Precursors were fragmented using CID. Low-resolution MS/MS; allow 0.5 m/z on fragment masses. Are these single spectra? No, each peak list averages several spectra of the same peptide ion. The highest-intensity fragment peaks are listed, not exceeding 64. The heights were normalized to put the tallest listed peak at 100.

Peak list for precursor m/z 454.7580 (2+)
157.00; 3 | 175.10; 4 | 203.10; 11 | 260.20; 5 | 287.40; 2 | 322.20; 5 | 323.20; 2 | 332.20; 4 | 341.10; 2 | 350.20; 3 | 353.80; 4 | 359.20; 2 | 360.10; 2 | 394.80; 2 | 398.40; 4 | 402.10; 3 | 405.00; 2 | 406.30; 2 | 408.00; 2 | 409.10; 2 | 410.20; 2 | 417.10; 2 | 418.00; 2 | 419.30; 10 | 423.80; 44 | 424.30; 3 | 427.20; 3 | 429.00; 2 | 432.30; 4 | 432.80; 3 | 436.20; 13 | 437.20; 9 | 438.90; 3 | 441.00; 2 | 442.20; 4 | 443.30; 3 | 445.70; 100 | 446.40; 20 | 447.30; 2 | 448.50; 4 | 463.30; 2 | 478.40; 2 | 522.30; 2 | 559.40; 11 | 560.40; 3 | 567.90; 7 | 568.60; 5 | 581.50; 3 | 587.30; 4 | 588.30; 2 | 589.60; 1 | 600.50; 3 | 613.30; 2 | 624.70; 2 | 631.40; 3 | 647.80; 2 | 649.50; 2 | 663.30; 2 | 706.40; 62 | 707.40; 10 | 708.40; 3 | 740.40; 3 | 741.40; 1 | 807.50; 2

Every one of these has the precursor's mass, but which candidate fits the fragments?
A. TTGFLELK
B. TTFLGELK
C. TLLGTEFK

Answer B: TTFLGELK.

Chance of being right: 0.98
Peak labels: a2 = 175.10 | b2 = 203.10 | y2 = 260.20 | a3 = 322.20 | b3-H2O = 332.20 | b3 = 350.20 | parent-H2O^2 = 445.70 | b4 = 463.30 | y5 = 559.40 | y5 M+1 = 560.40 | b6-H2O = 631.40 | y6 = 706.40 | y6 M+1 = 707.40